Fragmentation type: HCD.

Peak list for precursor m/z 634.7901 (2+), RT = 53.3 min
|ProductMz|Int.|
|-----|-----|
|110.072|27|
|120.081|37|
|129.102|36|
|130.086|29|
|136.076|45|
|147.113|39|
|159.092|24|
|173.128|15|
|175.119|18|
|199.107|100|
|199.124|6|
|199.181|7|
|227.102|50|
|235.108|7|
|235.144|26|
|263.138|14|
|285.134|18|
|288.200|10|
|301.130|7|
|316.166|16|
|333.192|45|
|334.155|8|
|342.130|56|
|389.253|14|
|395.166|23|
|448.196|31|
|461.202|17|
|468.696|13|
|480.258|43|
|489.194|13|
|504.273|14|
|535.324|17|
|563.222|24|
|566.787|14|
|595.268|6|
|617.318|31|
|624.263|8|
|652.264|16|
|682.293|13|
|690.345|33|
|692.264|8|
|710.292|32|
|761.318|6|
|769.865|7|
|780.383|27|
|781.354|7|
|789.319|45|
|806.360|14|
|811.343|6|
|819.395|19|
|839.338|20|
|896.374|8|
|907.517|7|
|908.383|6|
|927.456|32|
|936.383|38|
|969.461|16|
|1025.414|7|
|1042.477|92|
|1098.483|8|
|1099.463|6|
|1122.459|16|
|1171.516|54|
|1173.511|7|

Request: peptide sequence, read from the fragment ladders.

From precursor m/z 634.7901 and charge 2+, the neutral mass comes to 1267.566 Da.

Here is the y series, read from the C-terminus and starting from water plus a proton (19.018):
y1 147.113: +128.095 = K
y2 333.192: +186.079 = W
y3 480.258: +147.066 = F
y4 617.318: +137.060 = H
y5 780.383: +163.065 = Y
y6 927.456: +147.073 = F
y7 1042.477: +115.021 = D
y8 1171.516: +129.039 = E
From: last y ion; to: whole peptide (MH+); difference: 97.06 = P

With a proton (1.007) as the starting point, the b ladder from the N-terminus reads:
b2 227.102: +226.095 = a gap consistent with E + P
b3 342.130: +115.028 = D
b4 489.194: +147.064 = F
b5 652.264: +163.070 = Y
b6 789.319: +137.055 = H
b7 936.383: +147.064 = F
b8 1122.459: +186.076 = W
Step from the last b ion to MH+ less water: 128.10 = K

Sequence matched: PEDFYHFWK (theoretical mass 1267.566 Da).

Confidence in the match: very high
Annotated peaks: y1 at 147.11, y2 at 333.19, y3 at 480.26, y4 at 617.32, y5 at 780.38, y6 at 927.46, y7 at 1042.48, y8 at 1171.52, b2 at 227.10, b3 at 342.13, b4 at 489.19, b5 at 652.26, b6 at 789.32, b6^2 at 395.17, b7 at 936.38, b7^2 at 468.70, b8 at 1122.46, y1-H2O at 129.10, y1-NH3 at 130.09, y2-NH3 at 316.17, a2 at 199.11, a4 at 461.20, a5 at 624.26, internal HF at 285.13, internal YH at 301.13, internal FW at 334.16, internal FYH at 448.20, internal DFYH at 563.22, internal FYHF at 595.27, imm(H) at 110.07, imm(F) at 120.08, imm(Y) at 136.08, imm(W) at 159.09